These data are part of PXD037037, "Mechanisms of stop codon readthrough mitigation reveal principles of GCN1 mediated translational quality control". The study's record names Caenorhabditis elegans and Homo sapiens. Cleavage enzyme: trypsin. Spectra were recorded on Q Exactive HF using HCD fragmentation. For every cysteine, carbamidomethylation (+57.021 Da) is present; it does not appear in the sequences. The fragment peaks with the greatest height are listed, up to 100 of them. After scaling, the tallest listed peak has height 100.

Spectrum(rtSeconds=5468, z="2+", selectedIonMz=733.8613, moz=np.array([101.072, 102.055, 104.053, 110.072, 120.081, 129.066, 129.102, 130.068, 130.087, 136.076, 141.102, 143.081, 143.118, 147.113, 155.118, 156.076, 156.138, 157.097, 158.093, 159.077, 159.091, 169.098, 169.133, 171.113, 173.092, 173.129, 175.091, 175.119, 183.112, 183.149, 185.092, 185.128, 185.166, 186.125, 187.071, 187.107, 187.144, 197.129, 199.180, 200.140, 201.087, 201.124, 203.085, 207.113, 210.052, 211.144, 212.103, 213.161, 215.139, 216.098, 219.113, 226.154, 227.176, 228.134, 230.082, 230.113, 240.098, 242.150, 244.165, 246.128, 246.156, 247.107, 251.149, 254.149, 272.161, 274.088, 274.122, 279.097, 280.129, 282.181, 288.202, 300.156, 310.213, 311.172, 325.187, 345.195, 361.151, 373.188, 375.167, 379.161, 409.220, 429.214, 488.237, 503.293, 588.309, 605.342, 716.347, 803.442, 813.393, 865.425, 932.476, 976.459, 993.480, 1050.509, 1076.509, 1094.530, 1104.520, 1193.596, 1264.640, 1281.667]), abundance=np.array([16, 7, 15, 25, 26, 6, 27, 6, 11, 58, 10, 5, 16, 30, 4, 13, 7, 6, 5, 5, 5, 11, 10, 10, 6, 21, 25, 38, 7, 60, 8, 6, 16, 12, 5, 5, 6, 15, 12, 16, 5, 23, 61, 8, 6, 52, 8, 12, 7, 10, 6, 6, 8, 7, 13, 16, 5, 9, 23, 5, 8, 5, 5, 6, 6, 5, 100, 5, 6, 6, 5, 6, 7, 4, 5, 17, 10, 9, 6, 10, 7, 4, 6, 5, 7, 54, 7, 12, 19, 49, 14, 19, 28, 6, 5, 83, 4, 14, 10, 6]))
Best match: MAAVTQMEPVYAR (high, 99%)
Calculated monoisotopic mass: 1465.7058 Da; Precursor error: +1.6 ppm; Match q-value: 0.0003; Organism: Caenorhabditis elegans; Observed mass: 1465.708 Da; Residues whose order the peaks leave open: M1-A2, M7-E8, P9-V10
Ions assigned:
m/z 101.072: imm(Q)
m/z 102.055: imm(E)
m/z 104.053: imm(M)
m/z 136.076: imm(Y)
m/z 143.081: int AA
m/z 143.118: int AV-CO
m/z 158.093: y1-NH3
m/z 169.133: int PV-CO
m/z 171.113: int AV
m/z 173.129: int VT-CO
m/z 175.091: a2
m/z 175.119: y1
m/z 183.112: int VT-H2O
m/z 197.129: int PV
m/z 201.124: int VT
m/z 203.085: b2
m/z 212.103: int TQ-H2O
m/z 230.113: int TQ
m/z 242.150: int AAV
m/z 246.128: a3
m/z 246.156: y2
m/z 254.149: int AVT-H2O
m/z 272.161: int AVT
m/z 274.122: b3
m/z 345.195: a4
m/z 373.188: b4
m/z 409.220: y3
m/z 488.237: y8-H2O²⁺
m/z 588.309: y5-NH3
m/z 605.342: y5
m/z 865.425: y7
m/z 976.459: y8-NH3
m/z 993.480: y8
m/z 1094.530: y9
m/z 1193.596: y10
m/z 1264.640: y11